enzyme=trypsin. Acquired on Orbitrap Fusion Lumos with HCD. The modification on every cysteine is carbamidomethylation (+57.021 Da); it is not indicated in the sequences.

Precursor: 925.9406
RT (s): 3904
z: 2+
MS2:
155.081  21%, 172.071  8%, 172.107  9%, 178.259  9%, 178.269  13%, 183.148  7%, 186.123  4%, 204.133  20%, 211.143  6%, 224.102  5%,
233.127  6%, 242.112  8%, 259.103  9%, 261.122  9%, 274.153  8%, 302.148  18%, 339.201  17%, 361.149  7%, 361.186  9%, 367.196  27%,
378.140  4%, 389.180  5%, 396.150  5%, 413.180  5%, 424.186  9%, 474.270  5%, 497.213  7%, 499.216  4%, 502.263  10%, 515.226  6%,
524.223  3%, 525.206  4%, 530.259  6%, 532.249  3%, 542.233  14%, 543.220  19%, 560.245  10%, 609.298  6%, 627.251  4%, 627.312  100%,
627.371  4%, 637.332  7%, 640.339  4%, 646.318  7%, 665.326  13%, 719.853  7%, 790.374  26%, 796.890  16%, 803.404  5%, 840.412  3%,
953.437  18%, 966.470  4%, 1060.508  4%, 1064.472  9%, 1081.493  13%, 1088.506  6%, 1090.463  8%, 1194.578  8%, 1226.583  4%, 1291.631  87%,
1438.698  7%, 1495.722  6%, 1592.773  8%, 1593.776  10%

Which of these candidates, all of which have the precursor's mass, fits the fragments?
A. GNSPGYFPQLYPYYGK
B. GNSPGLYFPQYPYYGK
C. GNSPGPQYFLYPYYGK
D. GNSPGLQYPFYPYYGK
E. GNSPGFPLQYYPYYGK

Choice E, GNSPGFPLQYYPYYGK. b and y ion matches: 14 for A, 14 for B, 14 for C, 14 for D and 20 for E.

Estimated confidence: 99%
Fragment assignments:
627.312	y5
1291.631	y10
367.196	y3
790.374	y6
155.081	internal-PG
204.133	y2
543.220	b6-NH3
953.437	y7
302.148	internal-PGF
339.201	internal-PLQ
796.890	y13^2
542.233	b6-H2O
1081.493	y8
665.326	internal-PLQYY
1593.776	y13 isotope
502.263	internal-PLQY
560.245	b6
261.122	internal-YP
424.186	internal-YYP
259.103	b3
1064.472	y8-NH3
242.112	internal-SPG
1592.773	y13
1194.578	y9
172.071	b2
646.318	y10^2
719.853	y11^2
183.148	internal-PL-CO
1438.698	y11
233.127	internal-YP-CO
1495.722	y12
530.259	y4
211.143	internal-PL
396.150	b5-NH3
413.180	b5
224.102	internal-SPG-H2O
389.180	internal-SPGF
186.123	y2-H2O
640.339	internal-PGFPLQ
532.249	a6
840.412	y14^2